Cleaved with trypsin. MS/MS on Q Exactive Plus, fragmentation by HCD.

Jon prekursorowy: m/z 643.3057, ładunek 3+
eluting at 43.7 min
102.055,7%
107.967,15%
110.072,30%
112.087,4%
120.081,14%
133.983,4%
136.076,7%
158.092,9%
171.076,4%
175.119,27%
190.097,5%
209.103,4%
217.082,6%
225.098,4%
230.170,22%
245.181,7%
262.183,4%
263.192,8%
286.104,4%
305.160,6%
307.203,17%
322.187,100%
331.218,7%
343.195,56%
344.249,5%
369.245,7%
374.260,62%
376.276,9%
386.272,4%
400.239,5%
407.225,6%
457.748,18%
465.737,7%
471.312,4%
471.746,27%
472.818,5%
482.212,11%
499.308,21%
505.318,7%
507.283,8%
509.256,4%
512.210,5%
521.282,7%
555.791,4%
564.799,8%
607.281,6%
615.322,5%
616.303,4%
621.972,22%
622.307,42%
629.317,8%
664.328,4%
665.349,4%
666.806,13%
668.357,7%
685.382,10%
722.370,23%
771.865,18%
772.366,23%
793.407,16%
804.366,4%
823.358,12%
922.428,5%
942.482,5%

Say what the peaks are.
175.12: y1 +R, 322.19: y2 +F, 386.27: b1 +(+229.16)-R, 685.38: b4 +PSD, 343.20: b4 2+, 407.23: b5 2+ +Q, 942.48: b6 +E, 471.75: b6 2+, 521.28: b7 2+ +V, 564.80: b8 2+ +S, 629.32: b9 2+ +E, 158.09: y1-NH3, 305.16: y2-NH3, 607.28: y5-CH4SO, 823.36: y7-CH4SO, 922.43: y8-CH4SO, 668.36: b4-NH3, 555.79: b8-H2O 2+, 621.97: p-CH4SO 3+, 102.06: Imm-E, 112.09: Imm-R-NH3, 120.08: Imm-F, 230.17: whole tag, 622.31: p-CH4SO 3+ iso1

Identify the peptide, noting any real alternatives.
- (+229.16)-RPSDQEVSESM(+15.99)DFR, probability 99%

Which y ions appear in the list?
y1 and y2.

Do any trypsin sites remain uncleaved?
It has none.